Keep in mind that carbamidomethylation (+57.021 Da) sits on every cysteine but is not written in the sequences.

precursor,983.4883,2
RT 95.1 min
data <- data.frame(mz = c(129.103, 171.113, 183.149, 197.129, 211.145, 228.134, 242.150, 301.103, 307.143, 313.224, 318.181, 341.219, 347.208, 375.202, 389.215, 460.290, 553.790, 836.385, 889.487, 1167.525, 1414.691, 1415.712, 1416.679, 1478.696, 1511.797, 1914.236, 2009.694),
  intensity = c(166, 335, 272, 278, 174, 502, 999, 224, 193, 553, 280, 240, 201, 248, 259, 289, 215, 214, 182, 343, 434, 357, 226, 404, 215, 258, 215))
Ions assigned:
- y2+, 307.143
- y14+, 1478.696
- b2+, 171.113
- b3+, 242.150
- b4+, 341.219
- y1-H2O+, 129.103
- y14-CH4SO+, 1414.691
- a4+, 313.224
- internal GAV, 228.134
- internal AVF, 318.181
- internal GAVF, 375.202
Peptide: LGAVFPLTGDVSVM[+15.9949]GQACK
Assignment confidence: good
PTMs: oxidation on M14 | Chemical formula: C85H140N22O27S2 | Monoisotopic mass: 1964.9700 Da | Precursor mass error: -4.0 ppm | Backbone bonds with an ion: 5 of 18 | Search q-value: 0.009 | Order not shown by the fragments: L1-G2, P6-A17, C18-K19

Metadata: The sample: organism: Clostridium kluyveri-dominated enrichment culture; material: cell pellet; medium: mineral medium. Cleaved with trypsin. Fragmentation was carried out by HCD, with Q Exactive as the instrument.